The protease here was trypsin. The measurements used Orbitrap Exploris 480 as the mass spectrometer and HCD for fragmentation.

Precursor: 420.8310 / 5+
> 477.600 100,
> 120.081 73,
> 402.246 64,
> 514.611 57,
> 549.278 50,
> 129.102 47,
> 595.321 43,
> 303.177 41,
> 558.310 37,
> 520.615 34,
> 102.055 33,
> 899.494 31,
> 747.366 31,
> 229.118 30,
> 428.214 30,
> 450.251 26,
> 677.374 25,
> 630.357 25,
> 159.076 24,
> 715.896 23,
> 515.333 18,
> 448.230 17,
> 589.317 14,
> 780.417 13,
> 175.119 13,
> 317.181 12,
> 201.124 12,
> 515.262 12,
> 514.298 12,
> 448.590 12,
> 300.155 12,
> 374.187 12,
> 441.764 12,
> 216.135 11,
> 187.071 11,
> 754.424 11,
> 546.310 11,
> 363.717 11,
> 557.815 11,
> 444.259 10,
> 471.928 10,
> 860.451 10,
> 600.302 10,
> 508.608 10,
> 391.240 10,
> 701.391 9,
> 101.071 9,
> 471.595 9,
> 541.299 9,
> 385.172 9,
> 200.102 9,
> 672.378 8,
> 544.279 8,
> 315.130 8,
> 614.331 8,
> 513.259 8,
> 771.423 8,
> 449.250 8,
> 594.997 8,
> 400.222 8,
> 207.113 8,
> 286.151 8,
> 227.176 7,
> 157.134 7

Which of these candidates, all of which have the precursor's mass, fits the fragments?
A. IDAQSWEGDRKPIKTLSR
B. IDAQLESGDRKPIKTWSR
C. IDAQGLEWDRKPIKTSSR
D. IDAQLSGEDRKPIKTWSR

Option B: IDAQLESGDRKPIKTWSR.

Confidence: 0.99
Interpreted peaks: 101.07 is imm Q, 102.06 is imm E, 175.12 is y1, 201.12 is a2, 229.12 is b2, 300.16 is b3, 315.13 is internal DAQ, 391.24 is y9^3, 400.22 is a4, 428.21 is b4, 444.26 is y7^2, 448.23 is y3, 448.59 is y11^3, 477.60 is y12^3, 520.62 is y13^3, 541.30 is b5, 549.28 is y4, 558.31 is y14^3, 672.38 is y11^2, 677.37 is y5, 715.90 is y12^2, 780.42 is y13^2
Further peaks fit a co-eluting peptide: FSKPTADLVQR (3+, m/z 421.23): 303.18 is y2, 402.25 is y3, 515.33 is y4, 630.36 is y5, 701.39 is y6, 747.37 is b7, 860.45 is b8, 899.49 is y8